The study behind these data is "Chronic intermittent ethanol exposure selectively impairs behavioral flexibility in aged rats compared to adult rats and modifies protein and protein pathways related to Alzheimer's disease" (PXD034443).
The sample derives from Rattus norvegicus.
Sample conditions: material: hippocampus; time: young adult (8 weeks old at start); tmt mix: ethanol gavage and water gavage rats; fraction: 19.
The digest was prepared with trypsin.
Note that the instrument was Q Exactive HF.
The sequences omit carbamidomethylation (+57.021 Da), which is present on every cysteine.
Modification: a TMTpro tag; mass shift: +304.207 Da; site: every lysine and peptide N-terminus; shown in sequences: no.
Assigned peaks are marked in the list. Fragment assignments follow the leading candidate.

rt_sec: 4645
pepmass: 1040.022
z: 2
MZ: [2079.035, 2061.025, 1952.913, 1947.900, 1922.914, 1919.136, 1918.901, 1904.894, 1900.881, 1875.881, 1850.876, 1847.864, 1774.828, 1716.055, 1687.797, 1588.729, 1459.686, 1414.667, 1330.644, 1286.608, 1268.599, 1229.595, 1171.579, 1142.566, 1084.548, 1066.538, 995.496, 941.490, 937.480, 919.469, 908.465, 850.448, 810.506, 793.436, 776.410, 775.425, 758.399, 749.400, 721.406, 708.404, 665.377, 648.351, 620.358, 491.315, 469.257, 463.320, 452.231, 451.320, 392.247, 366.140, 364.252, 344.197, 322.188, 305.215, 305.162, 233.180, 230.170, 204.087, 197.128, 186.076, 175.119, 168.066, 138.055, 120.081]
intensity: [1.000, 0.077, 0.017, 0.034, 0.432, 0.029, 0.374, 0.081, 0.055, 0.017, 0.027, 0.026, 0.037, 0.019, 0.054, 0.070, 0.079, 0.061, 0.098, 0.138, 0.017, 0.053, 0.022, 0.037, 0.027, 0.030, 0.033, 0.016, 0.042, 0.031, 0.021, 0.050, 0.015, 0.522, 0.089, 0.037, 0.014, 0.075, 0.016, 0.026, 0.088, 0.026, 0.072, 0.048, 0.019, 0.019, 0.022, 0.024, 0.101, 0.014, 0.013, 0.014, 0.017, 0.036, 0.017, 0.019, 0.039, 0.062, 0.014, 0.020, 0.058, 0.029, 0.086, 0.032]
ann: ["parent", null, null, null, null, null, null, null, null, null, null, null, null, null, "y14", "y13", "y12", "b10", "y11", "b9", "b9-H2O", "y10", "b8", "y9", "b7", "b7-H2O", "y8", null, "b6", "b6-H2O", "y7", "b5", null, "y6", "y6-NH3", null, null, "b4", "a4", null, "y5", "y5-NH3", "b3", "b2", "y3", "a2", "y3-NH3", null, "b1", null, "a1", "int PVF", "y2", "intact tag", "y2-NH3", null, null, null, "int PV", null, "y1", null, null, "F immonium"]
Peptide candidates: {"SVEETSFSDQPVFFR": "99%"}
Molecular formula: C88[13C]7H140N20[15N]2O30 | Calculated monoisotopic mass: 2078.0281 Da | Matched intensity: 66% | Bond coverage: 13 of 14 | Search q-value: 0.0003